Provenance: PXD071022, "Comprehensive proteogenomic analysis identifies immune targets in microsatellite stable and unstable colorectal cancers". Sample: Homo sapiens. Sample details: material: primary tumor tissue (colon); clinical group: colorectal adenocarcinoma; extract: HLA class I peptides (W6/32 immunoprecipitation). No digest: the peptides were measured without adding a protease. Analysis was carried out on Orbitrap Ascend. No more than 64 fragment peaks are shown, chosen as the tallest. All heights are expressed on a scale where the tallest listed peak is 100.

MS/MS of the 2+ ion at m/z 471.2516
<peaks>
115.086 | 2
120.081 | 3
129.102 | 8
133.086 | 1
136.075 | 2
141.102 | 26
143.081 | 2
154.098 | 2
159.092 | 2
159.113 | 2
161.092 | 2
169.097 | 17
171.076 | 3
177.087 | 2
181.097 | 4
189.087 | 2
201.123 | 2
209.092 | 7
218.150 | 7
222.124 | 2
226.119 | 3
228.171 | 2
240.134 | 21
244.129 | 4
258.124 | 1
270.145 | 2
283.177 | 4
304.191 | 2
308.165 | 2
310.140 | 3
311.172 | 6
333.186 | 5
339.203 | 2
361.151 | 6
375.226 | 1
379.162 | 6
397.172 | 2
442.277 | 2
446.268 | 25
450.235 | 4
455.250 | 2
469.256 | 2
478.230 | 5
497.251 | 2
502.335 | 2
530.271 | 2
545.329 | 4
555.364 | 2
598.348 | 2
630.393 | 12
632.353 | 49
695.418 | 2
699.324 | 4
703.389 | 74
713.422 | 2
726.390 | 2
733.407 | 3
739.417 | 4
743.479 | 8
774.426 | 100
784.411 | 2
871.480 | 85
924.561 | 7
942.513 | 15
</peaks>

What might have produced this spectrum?
[Gln->pyro-Glu]-QPTSVLDKA (confidence 0.99)

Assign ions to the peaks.
181.097: a2, 201.123: y2-NH3, 209.092: b2, 218.150: y2, 310.140: b3, 379.162: b4-H2O, 397.172: b4, 478.230: b5-H2O, 545.329: y5, 733.407: y7
Probable co-eluting peptide: APAAWLRSA/2 at m/z 471.76, with 169.097: b2, 177.087: y2, 240.134: b3, 311.172: b4, 333.186: y3, 497.251: b5, 632.353: y5, 703.389: y6, 774.426: y7, 871.480: y8